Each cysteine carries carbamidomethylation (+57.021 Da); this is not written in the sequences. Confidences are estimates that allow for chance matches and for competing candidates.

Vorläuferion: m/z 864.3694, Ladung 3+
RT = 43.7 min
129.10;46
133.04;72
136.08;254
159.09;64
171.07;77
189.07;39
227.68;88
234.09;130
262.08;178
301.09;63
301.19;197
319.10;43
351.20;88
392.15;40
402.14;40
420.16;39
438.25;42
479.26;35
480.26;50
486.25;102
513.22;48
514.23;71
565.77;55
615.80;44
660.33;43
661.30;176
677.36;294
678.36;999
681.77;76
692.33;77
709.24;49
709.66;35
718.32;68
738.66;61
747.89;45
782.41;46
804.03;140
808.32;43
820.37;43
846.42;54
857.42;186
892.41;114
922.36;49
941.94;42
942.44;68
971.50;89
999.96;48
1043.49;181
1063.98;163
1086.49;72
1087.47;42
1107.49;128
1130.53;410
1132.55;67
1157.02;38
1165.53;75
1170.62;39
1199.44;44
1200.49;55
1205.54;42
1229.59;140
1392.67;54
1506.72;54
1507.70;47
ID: CTGTSSDVGGYNYVSWYQQHPGK 90%
Modified residues: only the fixed ones
Formula: C113H159N31O38S
Calculated monoisotopic mass: 2590.1183 Da
Precursor mass error: -12.3 ppm
Matched intensity: 45%
Neutral mass: 2590.086 Da
Order not shown by the fragments: C1-T2, S5-D7, Y17-Q19, P21-K23
Matched peaks: y3 at 301.19; y4 at 438.25; y7 at 857.42; y8 at 1043.49; y9 at 1130.53; y9^2 at 565.77; y10 at 1229.59; y11 at 1392.67; y12 at 1506.72; y15^2 at 892.41; y16^2 at 941.94; y19^2 at 1086.49; y21^2 at 1165.53; b2 at 262.08; b3 at 319.10; b4 at 420.16; b7 at 709.24; b8 at 808.32; b10 at 922.36; b12 at 1199.44; y1-H2O at 129.10; y21-NH3^2 at 1157.02; b3-H2O at 301.09; b4-H2O at 402.14; a1 at 133.04; a2 at 234.09; internal GGYN at 392.15; Y immonium at 136.08; W immonium at 159.09; y16^2+i at 942.44

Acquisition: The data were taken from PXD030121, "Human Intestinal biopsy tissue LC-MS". The sample under study is from Homo sapiens. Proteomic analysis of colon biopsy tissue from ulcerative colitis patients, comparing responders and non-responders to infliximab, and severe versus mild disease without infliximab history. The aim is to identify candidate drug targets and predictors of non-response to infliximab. The sample: material: colon biopsy tissue; clinical group: severe ulcerative colitis; treatment: none (no infliximab history). The proteins underwent trypsin digestion. Recorded with HCD fragmentation (instrument: Orbitrap Exploris 480).